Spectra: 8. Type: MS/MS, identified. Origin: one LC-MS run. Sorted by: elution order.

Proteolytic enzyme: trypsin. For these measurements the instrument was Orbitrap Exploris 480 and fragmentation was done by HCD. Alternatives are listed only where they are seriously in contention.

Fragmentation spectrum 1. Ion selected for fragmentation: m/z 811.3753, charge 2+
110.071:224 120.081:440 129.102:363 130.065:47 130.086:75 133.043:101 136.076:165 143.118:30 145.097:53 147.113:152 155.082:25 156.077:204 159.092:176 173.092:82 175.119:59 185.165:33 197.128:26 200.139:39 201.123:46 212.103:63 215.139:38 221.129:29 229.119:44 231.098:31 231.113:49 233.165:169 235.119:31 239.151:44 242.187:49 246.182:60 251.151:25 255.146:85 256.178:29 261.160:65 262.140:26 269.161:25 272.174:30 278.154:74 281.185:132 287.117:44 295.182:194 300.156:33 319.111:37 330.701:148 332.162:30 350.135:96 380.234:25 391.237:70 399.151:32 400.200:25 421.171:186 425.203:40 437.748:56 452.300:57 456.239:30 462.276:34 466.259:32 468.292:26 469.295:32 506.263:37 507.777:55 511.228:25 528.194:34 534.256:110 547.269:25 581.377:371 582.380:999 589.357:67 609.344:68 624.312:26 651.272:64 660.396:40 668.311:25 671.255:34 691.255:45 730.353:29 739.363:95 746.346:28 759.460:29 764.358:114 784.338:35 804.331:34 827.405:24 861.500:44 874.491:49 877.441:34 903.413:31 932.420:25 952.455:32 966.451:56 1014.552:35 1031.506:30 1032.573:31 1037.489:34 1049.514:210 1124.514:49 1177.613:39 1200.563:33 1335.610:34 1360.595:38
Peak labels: [(110.07, "H immonium"), (120.08, "F immonium"), (145.10, "a2"), (155.08, "b2-H2O"), (156.08, "y1"), (173.09, "b2"), (287.12, "y2"), (400.20, "y3"), (547.27, "y4"), (668.31, "y12++"), (966.45, "y8"), (1037.49, "y9"), (1124.51, "y10")]
Leading candidate: TANPNSAGSQFFLMH (confidence 0.95)
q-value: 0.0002
Termini: one end was not made by the enzyme

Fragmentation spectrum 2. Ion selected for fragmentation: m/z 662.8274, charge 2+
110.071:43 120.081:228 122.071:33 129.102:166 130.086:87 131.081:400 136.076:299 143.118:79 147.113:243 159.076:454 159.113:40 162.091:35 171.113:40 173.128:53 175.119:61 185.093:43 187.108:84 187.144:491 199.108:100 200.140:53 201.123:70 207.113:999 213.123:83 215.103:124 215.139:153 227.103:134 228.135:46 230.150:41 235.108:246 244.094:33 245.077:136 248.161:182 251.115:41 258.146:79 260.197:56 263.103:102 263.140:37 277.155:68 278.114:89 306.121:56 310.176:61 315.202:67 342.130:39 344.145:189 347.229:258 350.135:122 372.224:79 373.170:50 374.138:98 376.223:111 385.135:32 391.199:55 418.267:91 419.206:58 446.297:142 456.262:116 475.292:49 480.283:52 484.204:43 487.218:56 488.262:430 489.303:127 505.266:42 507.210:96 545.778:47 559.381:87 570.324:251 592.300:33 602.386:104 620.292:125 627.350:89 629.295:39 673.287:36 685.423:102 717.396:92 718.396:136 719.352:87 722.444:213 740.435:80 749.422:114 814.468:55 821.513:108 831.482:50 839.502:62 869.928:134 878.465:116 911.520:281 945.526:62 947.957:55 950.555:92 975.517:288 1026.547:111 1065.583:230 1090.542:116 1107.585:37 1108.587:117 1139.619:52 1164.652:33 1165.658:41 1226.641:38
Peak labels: [(120.08, "F immonium"), (129.10, "y1-H2O"), (130.09, "y1-NH3"), (147.11, "y1"), (207.11, "a2"), (235.11, "b2"), (260.20, "y2"), (342.13, "int. DPE"), (347.23, "y3"), (350.14, "b3"), (374.14, "int. PEM(+15.99)"), (418.27, "y4"), (456.26, "y9-CH4SO++"), (487.22, "int. PEM(+15.99)L"), (488.26, "y9++"), (489.30, "y5"), (545.78, "y10++"), (602.39, "y6"), (629.30, "int. PEM(+15.99)LAA"), (685.42, "y7-CH4SO"), (749.42, "y7"), (814.47, "y8-CH4SO"), (878.47, "y8"), (911.52, "y9-CH4SO"), (975.52, "y9"), (1026.55, "y10-CH4SO"), (1090.54, "y10")]
Leading candidate: SFDPEM(+15.99)LAASIK (confidence 0.99)
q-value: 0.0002
Termini: one end was not made by the enzyme

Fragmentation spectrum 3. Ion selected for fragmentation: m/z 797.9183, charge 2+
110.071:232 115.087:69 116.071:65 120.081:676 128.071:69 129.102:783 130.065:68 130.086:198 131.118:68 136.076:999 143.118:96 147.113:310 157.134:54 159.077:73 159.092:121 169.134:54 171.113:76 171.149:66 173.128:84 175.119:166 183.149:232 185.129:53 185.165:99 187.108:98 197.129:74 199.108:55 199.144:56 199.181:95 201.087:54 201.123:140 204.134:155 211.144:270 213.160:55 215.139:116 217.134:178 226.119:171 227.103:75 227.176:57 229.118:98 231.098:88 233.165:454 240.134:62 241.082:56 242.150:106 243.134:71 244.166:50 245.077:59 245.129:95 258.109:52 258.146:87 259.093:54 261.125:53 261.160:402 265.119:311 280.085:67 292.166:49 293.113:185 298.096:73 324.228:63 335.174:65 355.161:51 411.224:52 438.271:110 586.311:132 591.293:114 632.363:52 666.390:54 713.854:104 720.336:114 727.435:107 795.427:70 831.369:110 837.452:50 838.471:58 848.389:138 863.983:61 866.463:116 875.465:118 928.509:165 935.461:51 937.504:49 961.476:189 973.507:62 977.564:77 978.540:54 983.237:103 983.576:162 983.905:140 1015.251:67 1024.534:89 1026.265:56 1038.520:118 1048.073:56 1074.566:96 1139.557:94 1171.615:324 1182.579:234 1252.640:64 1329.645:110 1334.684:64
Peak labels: [(120.08, "F immonium"), (129.10, "y1-H2O"), (130.09, "y1-NH3"), (136.08, "Y immonium"), (147.11, "y1"), (187.11, "y2-NH3"), (204.13, "y2"), (233.17, "a2"), (261.16, "b2"), (324.23, "int. PLI"), (335.17, "y3"), (586.31, "y11++"), (591.29, "y6"), (720.34, "y7"), (831.37, "y8-NH3"), (848.39, "y8"), (961.48, "y9"), (1074.57, "y10"), (1171.62, "y11"), (1334.68, "y12")]
Leading candidate: IFYPLIQEGQAMGK (confidence 0.99)
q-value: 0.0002
Termini: one end was not made by the enzyme

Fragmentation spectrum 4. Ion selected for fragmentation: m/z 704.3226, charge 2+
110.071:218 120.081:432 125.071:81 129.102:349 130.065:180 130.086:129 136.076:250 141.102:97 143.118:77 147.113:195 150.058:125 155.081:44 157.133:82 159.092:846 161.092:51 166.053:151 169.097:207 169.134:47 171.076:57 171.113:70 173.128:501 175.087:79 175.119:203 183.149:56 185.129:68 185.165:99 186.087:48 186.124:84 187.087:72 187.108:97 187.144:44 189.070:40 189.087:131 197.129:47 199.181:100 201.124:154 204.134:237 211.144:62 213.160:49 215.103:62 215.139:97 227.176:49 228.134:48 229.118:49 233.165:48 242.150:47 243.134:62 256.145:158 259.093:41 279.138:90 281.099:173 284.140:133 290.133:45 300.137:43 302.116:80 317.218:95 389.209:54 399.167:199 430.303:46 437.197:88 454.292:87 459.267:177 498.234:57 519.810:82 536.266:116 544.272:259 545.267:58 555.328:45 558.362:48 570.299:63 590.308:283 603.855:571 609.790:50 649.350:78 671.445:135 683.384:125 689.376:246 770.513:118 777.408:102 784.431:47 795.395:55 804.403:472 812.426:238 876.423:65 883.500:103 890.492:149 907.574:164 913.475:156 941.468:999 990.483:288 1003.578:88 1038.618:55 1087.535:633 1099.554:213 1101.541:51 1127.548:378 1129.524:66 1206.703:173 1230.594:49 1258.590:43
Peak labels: [(150.06, "y1"), (159.09, "W immonium"), (281.10, "y2"), (570.30, "b6"), (683.38, "b7"), (784.43, "a8"), (795.40, "b8-NH3"), (812.43, "b8"), (913.48, "a9"), (941.47, "b9"), (1099.55, "a10"), (1127.55, "b10"), (1230.59, "a11"), (1258.59, "b11")]
Leading candidate: RGPSATLEEWMM (confidence 0.99)
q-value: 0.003
Termini: one end was not made by the enzyme

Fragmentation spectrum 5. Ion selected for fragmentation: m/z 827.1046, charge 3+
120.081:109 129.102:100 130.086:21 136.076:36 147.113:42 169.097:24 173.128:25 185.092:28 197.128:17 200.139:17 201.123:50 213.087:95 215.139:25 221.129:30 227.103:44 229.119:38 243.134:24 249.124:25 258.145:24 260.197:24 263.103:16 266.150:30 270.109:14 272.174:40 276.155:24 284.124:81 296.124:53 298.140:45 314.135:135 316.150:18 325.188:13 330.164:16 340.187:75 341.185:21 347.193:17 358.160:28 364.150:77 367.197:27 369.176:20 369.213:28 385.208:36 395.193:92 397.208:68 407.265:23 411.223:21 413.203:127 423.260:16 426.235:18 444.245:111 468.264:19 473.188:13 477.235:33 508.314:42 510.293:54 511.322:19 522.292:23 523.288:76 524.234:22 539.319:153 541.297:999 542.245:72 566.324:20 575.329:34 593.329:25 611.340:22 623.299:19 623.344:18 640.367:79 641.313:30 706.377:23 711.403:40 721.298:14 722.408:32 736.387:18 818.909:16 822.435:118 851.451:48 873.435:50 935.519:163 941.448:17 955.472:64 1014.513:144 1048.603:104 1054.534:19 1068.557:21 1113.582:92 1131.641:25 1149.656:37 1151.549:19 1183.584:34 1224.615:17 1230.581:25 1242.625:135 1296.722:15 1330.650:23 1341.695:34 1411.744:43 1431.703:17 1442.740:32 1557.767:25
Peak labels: [(120.08, "F immonium"), (129.10, "y1-H2O"), (130.09, "y1-NH3"), (147.11, "y1"), (169.10, "int. AP"), (197.13, "int. VP"), (200.14, "b2"), (201.12, "int. DI-CO"), (215.14, "int. IT"), (221.13, "int. TF-CO"), (227.10, "int. PE"), (229.12, "int. DI"), (243.13, "int. EI"), (249.12, "int. TF"), (258.15, "y2-H2O"), (263.10, "int. FD"), (266.15, "int. PPA"), (276.16, "y2"), (284.12, "int. PAD"), (298.14, "int. APE"), (330.16, "y3-NH3"), (340.19, "int. PEI"), (347.19, "y3"), (358.16, "int. DLE"), (364.15, "int. TFD"), (395.19, "int. PPAE"), (397.21, "int. IPAD"), (411.22, "int. APEI"), (426.24, "b4"), (444.25, "y4"), (468.26, "b9++"), (473.19, "int. DLED"), (477.24, "int. ITFD"), (510.29, "int. PADII"), (511.32, "a5"), (522.29, "b5-NH3"), (523.29, "y5-H2O"), (539.32, "b5"), (541.30, "y5"), (566.32, "b11-H2O++"), (575.33, "b11++"), (611.34, "int. PADIIT"), (623.30, "int. PEIPAD"), (623.34, "y6-NH3"), (640.37, "y6"), (706.38, "b13++"), (711.40, "y7"), (822.44, "b8"), (935.52, "b9"), (955.47, "y9"), (1048.60, "b10"), (1068.56, "y10"), (1131.64, "b11-H2O"), (1149.66, "b11"), (1183.58, "y11"), (1296.72, "b12"), (1330.65, "y12"), (1411.74, "b13"), (1431.70, "y13")]
Leading candidate: KAPEIPADIITFDLEDAVPPAEK (confidence 0.99)
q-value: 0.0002
Termini: one end was not made by the enzyme

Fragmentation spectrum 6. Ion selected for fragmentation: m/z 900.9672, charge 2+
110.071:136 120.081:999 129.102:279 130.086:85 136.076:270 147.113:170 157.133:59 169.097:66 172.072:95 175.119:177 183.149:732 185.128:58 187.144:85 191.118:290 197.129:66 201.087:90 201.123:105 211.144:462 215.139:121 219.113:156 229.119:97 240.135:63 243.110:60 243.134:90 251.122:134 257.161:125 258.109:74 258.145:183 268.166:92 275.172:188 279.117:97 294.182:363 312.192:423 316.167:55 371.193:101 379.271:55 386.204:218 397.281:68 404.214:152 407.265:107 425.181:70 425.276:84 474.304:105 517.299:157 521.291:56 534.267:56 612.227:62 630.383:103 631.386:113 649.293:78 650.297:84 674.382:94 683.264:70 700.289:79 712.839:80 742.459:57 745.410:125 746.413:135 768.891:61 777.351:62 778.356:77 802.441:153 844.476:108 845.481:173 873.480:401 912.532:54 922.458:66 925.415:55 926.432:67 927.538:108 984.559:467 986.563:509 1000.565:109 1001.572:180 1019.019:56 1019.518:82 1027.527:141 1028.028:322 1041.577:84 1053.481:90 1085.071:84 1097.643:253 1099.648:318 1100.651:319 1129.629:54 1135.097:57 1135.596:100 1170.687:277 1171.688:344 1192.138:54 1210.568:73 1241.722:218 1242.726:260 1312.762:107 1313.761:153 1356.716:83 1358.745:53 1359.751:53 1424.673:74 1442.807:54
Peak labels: [(172.07, "b2"), (175.12, "y1"), (243.11, "b3"), (474.30, "y4"), (612.23, "b7-NH3"), (674.38, "y6"), (683.26, "b8-NH3"), (700.29, "b8"), (802.44, "y7"), (873.48, "y8"), (986.56, "y9"), (1099.65, "y10"), (1100.65, "y10 isotope"), (1170.69, "y11"), (1171.69, "y11 isotope"), (1241.72, "y12"), (1242.73, "y12 isotope"), (1312.76, "y13"), (1313.76, "y13 isotope")]
Leading candidate: GNADEAAAILAQAESVIR picked at isotope +2 (confidence 0.90)
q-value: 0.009

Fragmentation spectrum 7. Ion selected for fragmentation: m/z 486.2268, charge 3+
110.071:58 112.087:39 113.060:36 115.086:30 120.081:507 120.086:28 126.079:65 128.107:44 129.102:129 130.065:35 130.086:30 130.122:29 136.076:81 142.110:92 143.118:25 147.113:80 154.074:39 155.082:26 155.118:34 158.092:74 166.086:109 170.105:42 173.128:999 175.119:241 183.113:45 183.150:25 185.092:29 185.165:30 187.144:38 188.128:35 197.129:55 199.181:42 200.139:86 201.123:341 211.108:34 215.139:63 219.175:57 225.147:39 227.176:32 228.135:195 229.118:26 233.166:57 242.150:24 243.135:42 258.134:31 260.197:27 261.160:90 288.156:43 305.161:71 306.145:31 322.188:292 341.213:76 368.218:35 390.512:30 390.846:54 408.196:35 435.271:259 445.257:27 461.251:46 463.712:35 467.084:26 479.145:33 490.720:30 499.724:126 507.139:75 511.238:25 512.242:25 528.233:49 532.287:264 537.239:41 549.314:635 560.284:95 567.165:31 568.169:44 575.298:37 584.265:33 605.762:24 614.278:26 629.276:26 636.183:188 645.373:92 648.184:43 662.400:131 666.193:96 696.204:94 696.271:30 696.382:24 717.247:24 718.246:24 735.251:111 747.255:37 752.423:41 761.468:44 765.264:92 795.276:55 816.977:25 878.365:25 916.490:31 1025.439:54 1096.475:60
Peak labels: [(112.09, "R-NH3 immonium"), (120.08, "F immonium"), (158.09, "y1-NH3"), (173.13, "a2"), (175.12, "y1"), (183.11, "b2-H2O"), (185.09, "int. SP"), (200.14, "int. LN-CO"), (201.12, "b2"), (211.11, "int. EV-H2O"), (228.14, "int. LN"), (229.12, "int. EV"), (233.17, "int. IF-CO"), (261.16, "int. IF"), (288.16, "b3"), (305.16, "y2-NH3"), (322.19, "y2"), (390.51, "y9+++"), (435.27, "y3"), (532.29, "y4-NH3"), (549.31, "y4"), (567.17, "b5"), (645.37, "y5-NH3"), (662.40, "y5"), (696.20, "b6"), (735.25, "int. PE(+52.91)EVLN"), (761.47, "y6"), (795.28, "b7")]
Leading candidate: SLSPEEVLNIFR plus an iron(III) ion in place of three protons (+52.911 Da), site not determined (confidence 0.90)

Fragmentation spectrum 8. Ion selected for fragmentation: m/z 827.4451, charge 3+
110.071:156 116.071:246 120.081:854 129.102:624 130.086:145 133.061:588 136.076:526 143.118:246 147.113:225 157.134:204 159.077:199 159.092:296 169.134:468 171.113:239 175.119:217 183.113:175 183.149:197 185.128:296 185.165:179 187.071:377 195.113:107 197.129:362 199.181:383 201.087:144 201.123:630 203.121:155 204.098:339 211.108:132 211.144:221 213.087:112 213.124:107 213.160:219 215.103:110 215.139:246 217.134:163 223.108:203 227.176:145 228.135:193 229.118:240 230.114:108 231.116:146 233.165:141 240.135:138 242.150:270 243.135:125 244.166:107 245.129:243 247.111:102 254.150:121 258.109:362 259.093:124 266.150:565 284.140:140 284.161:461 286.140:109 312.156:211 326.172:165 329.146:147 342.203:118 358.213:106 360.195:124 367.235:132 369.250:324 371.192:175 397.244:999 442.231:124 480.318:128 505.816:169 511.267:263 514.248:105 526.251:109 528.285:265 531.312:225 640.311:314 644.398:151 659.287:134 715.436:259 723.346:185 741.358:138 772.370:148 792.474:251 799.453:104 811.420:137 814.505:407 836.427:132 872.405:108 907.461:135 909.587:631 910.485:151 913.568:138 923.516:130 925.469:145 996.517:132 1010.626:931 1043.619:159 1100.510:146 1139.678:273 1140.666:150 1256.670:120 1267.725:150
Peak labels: [(129.10, "y1-H2O"), (130.09, "y1-NH3"), (147.11, "y1"), (201.12, "a2"), (211.11, "b2-H2O"), (229.12, "b2"), (312.16, "b3-H2O"), (505.82, "y10++"), (531.31, "y5"), (644.40, "y6"), (659.29, "b6"), (715.44, "y7"), (772.37, "b7"), (814.51, "y8"), (913.57, "y9"), (1010.63, "y10"), (1100.51, "b10"), (1139.68, "y11"), (1267.73, "y12")]
Leading candidate: EVTAEEIQEALQEPVVAIVEGVK (confidence 0.99)
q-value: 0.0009
Termini: one end was not made by the enzyme